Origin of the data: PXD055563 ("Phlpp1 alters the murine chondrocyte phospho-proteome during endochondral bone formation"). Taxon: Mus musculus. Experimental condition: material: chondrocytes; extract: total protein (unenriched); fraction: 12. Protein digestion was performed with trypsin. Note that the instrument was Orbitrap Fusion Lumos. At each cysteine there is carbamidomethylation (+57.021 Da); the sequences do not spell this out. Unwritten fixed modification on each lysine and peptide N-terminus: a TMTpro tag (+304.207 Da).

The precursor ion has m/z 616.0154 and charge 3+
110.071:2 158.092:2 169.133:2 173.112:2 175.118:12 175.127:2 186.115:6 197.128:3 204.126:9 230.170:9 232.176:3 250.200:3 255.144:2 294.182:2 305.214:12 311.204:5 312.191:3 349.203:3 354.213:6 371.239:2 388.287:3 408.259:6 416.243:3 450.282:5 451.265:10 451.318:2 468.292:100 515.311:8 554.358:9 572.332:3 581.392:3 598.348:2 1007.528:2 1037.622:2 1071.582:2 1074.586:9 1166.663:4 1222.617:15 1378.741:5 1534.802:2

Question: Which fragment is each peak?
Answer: 175.118 -> y1 | 371.239 -> y3 | 468.292 -> y4 | 1037.622 -> b4 | 1166.663 -> b5 | 1378.741 -> b7 | 158.092 -> y1-NH3 | 354.213 -> y3-NH3 | 450.282 -> y4-H2O | 451.265 -> y4-NH3 | 169.133 -> internal PV-CO | 197.128 -> internal PV | 294.182 -> internal PPV | 305.214 -> intact tag

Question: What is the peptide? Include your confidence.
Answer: KGNEEPDPPVR
ID confidence: almost certain

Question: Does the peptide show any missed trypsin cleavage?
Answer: 1, located after K1.

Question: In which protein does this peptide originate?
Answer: Advillin (Avil, O88398), residues 503 to 513.

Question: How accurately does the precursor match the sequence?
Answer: Referenced to the computed m/z of 616.0153, the error is +0.1 ppm.